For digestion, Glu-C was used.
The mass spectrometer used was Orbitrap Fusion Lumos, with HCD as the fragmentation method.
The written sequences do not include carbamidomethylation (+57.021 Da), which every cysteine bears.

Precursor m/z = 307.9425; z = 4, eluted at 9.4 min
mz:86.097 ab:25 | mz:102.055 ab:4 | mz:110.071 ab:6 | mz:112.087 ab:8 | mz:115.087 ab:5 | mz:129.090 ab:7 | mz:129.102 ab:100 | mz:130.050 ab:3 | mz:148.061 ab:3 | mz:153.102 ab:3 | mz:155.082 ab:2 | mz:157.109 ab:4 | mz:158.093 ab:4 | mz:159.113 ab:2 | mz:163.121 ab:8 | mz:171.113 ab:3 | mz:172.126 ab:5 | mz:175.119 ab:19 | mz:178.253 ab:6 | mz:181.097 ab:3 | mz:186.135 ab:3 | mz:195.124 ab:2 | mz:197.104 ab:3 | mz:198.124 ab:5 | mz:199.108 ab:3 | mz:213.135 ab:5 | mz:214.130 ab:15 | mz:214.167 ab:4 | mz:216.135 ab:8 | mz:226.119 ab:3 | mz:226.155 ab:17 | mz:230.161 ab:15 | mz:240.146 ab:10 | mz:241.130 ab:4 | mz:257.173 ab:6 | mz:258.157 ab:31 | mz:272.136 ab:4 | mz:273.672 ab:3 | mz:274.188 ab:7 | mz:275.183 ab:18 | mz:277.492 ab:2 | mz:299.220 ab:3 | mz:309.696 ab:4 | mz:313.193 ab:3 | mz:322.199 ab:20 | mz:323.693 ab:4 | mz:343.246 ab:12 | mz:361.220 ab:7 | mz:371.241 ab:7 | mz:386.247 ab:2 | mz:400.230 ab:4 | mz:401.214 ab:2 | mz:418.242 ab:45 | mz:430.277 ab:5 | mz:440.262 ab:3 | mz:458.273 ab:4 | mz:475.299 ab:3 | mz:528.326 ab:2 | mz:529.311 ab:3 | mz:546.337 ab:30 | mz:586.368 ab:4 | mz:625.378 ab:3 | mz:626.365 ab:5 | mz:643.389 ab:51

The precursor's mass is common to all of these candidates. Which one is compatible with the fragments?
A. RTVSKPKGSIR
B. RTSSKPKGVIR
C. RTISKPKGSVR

Best fit: C

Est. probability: 0.99
Annotation: 175.119 [y1 +R] | 274.188 [y2 +V] | 361.220 [y3 +S] | 418.242 [y4 +G] | 546.337 [y5 +K] | 273.672 [y5^2] | 643.389 [y6 +P] | 322.199 [y6^2] | 386.247 [y7^2 +K] | 258.157 [b2 +RT] | 371.241 [b3 +I] | 458.273 [b4 +S] | 586.368 [b5 +K] | 157.109 [y1-H2O] | 158.093 [y1-NH3] | 400.230 [y4-H2O] | 401.214 [y4-NH3] | 528.326 [y5-H2O] | 529.311 [y5-NH3] | 625.378 [y6-H2O] | 626.365 [y6-NH3] | 313.193 [y6-H2O^2] | 240.146 [b2-H2O] | 241.130 [b2-NH3] | 440.262 [b4-H2O] | 230.161 [a2] | 343.246 [a3] | 430.277 [a4] | 198.124 [internal-SK-H2O] | 216.135 [internal-SK] | 226.155 [internal-KP] | 86.097 [L/I immonium] | 112.087 [R-NH3 immonium]